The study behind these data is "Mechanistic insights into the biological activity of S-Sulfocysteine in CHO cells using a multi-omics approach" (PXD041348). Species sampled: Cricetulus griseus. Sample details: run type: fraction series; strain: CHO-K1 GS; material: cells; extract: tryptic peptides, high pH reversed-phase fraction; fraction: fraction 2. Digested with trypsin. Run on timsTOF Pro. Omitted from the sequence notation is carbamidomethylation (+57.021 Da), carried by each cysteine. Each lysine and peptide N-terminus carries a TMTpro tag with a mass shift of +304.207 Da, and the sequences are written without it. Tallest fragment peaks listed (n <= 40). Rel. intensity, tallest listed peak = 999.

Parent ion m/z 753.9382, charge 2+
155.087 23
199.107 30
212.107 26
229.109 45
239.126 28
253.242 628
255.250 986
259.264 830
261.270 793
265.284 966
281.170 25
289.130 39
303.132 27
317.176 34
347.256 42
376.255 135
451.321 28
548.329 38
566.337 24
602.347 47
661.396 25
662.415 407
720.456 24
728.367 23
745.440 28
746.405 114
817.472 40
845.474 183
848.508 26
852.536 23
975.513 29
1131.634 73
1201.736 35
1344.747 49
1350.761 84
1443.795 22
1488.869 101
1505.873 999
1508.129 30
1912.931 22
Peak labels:
* 451.321 = y1 +K
* 662.415 = y3 +PN
* 848.508 = y5 +SV
* 1131.634 = y8 +PEG
* 376.255 = b1 +A
* 602.347 = b3 +PE
* 746.405 = b5 +GS
* 845.474 = b6 +V
* 548.329 = y2-17
* 817.472 = a6
* 745.440 = precursor-17^2
Possible peptides:
- APEGSVPNK (firm, 99%)
Elemental formula: C54[13C]14H113N13[15N]4O20; Calculated monoisotopic mass: 1505.8699 Da; Intensity explained: 16%; Termini: one end was not made by the enzyme; Residues the ladder does not order: P2-E3, P7-N8